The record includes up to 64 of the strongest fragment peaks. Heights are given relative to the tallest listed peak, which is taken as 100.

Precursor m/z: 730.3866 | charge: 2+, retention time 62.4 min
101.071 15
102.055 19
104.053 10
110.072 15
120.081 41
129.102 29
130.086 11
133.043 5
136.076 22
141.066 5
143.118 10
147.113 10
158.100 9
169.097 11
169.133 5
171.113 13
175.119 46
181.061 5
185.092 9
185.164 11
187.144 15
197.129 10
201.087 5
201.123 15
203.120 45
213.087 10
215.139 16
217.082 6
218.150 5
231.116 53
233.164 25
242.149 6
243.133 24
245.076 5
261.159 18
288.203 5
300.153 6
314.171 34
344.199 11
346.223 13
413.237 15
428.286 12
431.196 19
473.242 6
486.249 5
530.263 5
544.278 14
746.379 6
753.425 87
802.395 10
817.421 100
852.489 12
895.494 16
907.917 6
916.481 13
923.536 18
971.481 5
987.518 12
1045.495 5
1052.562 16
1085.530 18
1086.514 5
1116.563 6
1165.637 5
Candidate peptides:
1. MVIEAVPAVEM[+15.9949]VR, near certain, 99%
Formula: C63H110N16O19S2 | Calculated mass: 1458.7575 Da | Precursor mass error: +0.8 ppm | Intensity explained: 47% | Bond coverage: 6 of 12 | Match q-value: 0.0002 | Protein: glutamate-1-semialdehyde 2,1-aminomutase (PANT1444_LOCUS16460, A0A7S0F5C6) | Residues: 145-157
Annotation: E immonium = 102.055, M immonium = 104.053, y1 = 175.119, a2 = 203.120, b2 = 231.116, internal EAV = 300.153, internal IEA = 314.171, b3 = 344.199, internal VIEA = 413.237, b4 = 473.242, b5 = 544.278, y7-CH4SO = 753.425, y7 = 817.421, y8-CH4SO = 852.489, y8 = 916.481, y9 = 987.518, y10 = 1116.563

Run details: The sample derives from Phaeocystis antarctica. The protease here was trypsin. Instrument = Q Exactive.